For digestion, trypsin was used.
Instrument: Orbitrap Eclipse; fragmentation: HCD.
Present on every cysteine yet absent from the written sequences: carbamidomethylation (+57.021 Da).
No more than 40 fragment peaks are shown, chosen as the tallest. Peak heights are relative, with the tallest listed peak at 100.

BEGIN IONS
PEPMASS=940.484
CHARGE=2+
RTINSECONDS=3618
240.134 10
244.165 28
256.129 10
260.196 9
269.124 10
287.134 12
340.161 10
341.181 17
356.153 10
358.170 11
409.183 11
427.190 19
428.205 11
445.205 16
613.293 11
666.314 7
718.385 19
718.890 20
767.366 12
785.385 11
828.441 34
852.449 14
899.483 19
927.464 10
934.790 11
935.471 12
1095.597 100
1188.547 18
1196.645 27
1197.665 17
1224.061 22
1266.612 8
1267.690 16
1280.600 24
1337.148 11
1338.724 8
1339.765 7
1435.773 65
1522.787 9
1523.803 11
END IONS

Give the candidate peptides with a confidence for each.
SAAGASPAATPVAPESGTIPK
Certainty: 99%

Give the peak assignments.
244.165 → y2
828.441 → y8
899.483 → y9
1095.597 → y11
1196.645 → y12
1267.690 → y13
1338.724 → y14
1435.773 → y15
718.385 → y15++
1522.787 → y16
287.134 → b4
358.170 → b5
445.205 → b6
613.293 → b8
785.385 → b10
852.449 → y19-H2O++
269.124 → b4-H2O
340.161 → b5-H2O
427.190 → b6-H2O
666.314 → b9-H2O
767.366 → b10-H2O
240.134 → int PAA
256.129 → int ASP
341.181 → int PAAT
718.890 → y15++ M+1
1523.803 → y16 M+1

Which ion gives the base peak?
You are looking at y11 at m/z 1095.597, which corresponds to the last 11 residues (PVAPESGTIPK), charge 1+.

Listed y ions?
y2, y8, y9, y11, y12, y13, y14, y15 and y16.

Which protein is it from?
Alkylglycerone-phosphate synthase (Agps, A0A8C2LHC6), residues 77 to 97.

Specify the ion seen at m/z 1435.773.
What appears at m/z 1435.773 is y15, namely the last 15 residues (PAATPVAPESGTIPK), charge 1+.